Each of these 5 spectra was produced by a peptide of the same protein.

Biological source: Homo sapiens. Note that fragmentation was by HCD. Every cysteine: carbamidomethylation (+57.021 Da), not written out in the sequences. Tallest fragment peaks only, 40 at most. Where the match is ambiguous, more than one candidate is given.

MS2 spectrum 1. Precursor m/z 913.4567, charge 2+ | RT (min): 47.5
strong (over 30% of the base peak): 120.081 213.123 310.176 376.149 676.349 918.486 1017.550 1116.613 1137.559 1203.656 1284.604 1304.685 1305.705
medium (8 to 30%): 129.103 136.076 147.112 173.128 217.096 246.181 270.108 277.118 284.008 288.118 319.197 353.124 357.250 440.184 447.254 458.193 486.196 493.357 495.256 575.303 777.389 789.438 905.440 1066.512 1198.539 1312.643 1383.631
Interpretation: FSTGETSVVELTAEEVK
Confidence: secure, 99%
Peak labels:
120.081  F immonium
129.103  y1-H2O
147.112  y1
217.096  b2-H2O
246.181  y2
270.108  int TGE-H2O
288.118  int TGE
575.303  y5
676.349  y6
789.438  y7
918.486  y8
1017.550  y9
1116.613  y10
1203.656  y11
1304.685  y12

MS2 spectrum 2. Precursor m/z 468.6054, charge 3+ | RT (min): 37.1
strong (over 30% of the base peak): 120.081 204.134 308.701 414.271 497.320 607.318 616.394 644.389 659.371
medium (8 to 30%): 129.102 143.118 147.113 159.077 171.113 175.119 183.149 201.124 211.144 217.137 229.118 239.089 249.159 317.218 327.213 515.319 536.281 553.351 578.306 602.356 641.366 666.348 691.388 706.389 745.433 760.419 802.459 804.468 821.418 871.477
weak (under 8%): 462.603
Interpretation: [Acetyl]-RKLGFTGSTPIGK
Confidence: secure, 98%
Peak labels:
120.081  F immonium
129.102  y1-H2O
143.118  int LG-CO
147.113  y1
159.077  int TG
171.113  int LG
183.149  int PI-CO
204.134  y2
211.144  int PI
317.218  y3
327.213  b2
414.271  y4
462.603  prec-H2O+++
497.320  b4
515.319  y5
602.356  y6
616.394  a5
641.366  y7-H2O
644.389  b5
659.371  y7
745.433  b6
760.419  y8
802.459  b7
871.477  b8-H2O

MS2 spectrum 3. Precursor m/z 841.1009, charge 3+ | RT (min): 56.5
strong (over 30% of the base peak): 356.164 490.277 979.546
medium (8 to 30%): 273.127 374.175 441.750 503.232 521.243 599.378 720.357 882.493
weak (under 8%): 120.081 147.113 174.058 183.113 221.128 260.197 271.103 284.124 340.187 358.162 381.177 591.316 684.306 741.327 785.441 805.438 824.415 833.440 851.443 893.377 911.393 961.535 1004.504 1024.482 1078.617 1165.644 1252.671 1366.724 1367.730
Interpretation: [Acetyl]-MVTFYGSTLLNSSVPPGEPLEIK
Confidence: secure, 99%
Peak labels:
120.081  F immonium
147.113  y1
174.058  b1
260.197  y2
273.127  b2
284.124  int PGE
340.187  int EPL
356.164  b3-H2O
374.175  b3
381.177  int PPGE
441.750  y8++
490.277  y9++
503.232  b4-H2O
521.243  b4
591.316  int PPGEPL
599.378  y5
684.306  b5
741.327  b6
785.441  y7
882.493  y8
911.393  b8-H2O
961.535  y9-H2O
979.546  y9
1024.482  b9-H2O
1078.617  y10
1165.644  y11
1252.671  y12
1366.724  y13
1367.730  y13 isotope

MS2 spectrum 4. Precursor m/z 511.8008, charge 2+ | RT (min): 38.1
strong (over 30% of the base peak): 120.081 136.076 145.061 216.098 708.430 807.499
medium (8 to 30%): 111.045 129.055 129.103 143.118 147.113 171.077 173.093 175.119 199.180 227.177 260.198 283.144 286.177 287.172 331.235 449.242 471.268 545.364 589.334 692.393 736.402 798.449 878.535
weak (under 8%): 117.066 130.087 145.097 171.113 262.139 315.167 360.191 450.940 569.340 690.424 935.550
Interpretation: SGAVYTLALK
Confidence: probable, 90%
Peak labels:
117.066  a2
129.103  y1-H2O
130.087  y1-NH3
136.076  Y immonium
143.118  int AV-CO
145.061  b2
147.113  y1
171.113  int AV
216.098  b3
260.198  y2
286.177  int TLA
287.172  a4
315.167  b4
331.235  y3
449.242  int YTLA
545.364  y5
690.424  y6-H2O
708.430  y6
807.499  y7
878.535  y8
935.550  y9

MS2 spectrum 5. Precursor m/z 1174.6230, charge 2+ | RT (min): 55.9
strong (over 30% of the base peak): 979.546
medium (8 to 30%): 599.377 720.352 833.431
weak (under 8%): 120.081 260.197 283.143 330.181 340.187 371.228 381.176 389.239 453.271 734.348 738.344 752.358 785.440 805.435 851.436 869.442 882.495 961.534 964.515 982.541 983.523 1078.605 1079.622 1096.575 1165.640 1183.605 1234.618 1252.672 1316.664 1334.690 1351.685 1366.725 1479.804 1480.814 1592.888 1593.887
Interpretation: VTFYGSTLLNSSVPPGEPLEIK
Confidence: secure, 99%
Peak labels:
120.081  F immonium
260.197  y2
330.181  b3-H2O
340.187  int EPL
371.228  y3-H2O
381.176  int PPGE
389.239  y3
453.271  int PLEI
599.377  y5
738.344  b7-H2O
785.440  y7
851.436  b8-H2O
869.442  b8
882.495  y8
961.534  y9-H2O
964.515  b9-H2O
979.546  y9
1078.605  y10
1096.575  b10
1165.640  y11
1183.605  b11
1252.672  y12
1351.685  b13-H2O
1366.725  y13
1479.804  y14
1480.814  y14 isotope
1592.888  y15
1593.887  y15 isotope

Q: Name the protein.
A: Mitochondrial 10-formyltetrahydrofolate dehydrogenase (ALDH1L2, Q3SY69).

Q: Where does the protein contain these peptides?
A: MVTFYGSTLLNSSVPPGEPLEIK (263-285), VTFYGSTLLNSSVPPGEPLEIK (264-285), FSTGETSVVELTAEEVK (327-343), SGAVYTLALK (532-541), RKLGFTGSTPIGK (665-677).

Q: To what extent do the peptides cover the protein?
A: They account for 63 of the protein's 923 residues (7%).